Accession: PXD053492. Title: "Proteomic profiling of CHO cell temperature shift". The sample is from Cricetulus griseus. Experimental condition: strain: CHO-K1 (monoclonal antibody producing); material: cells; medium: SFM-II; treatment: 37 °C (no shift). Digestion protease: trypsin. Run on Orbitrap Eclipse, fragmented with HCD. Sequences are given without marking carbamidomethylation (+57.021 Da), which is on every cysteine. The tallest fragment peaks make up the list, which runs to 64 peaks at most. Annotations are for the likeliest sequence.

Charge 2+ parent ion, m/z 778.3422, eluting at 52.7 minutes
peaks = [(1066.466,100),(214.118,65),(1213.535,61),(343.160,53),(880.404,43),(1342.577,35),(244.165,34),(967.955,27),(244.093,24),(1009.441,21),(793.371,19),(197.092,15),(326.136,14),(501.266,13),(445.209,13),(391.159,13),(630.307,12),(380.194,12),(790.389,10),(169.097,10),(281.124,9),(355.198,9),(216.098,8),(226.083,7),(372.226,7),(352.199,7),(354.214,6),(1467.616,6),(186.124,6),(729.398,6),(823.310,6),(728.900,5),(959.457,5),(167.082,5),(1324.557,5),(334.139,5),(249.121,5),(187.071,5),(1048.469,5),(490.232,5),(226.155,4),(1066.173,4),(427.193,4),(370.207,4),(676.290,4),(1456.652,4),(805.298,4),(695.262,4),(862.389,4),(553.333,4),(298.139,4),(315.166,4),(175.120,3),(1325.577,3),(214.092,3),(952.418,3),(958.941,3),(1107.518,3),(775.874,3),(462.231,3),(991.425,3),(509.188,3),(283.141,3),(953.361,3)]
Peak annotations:
m/z 244.165: y2 +PK
m/z 372.226: y3 +Q
m/z 501.266: y4 +E
m/z 630.307: y5 +E
m/z 793.371: y6 +Y
m/z 880.404: y7 +S
m/z 1009.441: y8 +E
m/z 1066.466: y9 +G
m/z 1213.535: y10 +F
m/z 1342.577: y11 +E
m/z 214.118: b2 +VN
m/z 343.160: b3 +E
m/z 490.232: b4 +F
m/z 676.290: b6 +GE
m/z 226.155: y2-H2O
m/z 354.214: y3-H2O
m/z 355.198: y3-NH3
m/z 862.389: y7-H2O
m/z 991.425: y8-H2O
m/z 1324.557: y11-H2O
m/z 197.092: b2-NH3
m/z 326.136: b3-NH3
m/z 186.124: a2
m/z 315.166: a3
m/z 462.231: a4
m/z 187.071: int. GE
m/z 216.098: int. NE-CO
m/z 226.083: int. NE-H2O
m/z 244.093: int. NE
m/z 334.139: int. EFG
m/z 391.159: int. NEF
m/z 509.188: int. ESYE
Suggested sequence: VNEFGESYEEQPK (confidence 90%)
Modified residues: none | Precursor error: -9.0 ppm | Share of listed intensity explained: 76% | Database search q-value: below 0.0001 | Neutral mass: 1554.670 Da